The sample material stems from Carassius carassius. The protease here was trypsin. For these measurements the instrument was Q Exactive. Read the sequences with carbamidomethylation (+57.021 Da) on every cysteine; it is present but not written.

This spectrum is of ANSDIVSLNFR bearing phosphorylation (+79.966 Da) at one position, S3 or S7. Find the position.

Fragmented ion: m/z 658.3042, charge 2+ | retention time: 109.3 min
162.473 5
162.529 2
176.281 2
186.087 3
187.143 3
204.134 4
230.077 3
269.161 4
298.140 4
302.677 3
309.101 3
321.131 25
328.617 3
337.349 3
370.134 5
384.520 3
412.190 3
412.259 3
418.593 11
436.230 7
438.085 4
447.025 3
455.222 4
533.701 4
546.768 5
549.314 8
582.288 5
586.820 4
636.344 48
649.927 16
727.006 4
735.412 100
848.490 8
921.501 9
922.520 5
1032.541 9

ion(s): y5 at 636.344, y6 at 735.412 and y7 at 848.490 | fits: S3 | does not fit: S7. The residue carrying it is S3: ANS[Phospho]DIVSLNFR.

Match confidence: 0.99
Marked peaks:
436.230  y3
549.314  y4
636.344  y5
735.412  y6
848.490  y7
186.087  b2
1032.541  y9-H3PO4
370.134  b4-H3PO4
582.288  b6-H3PO4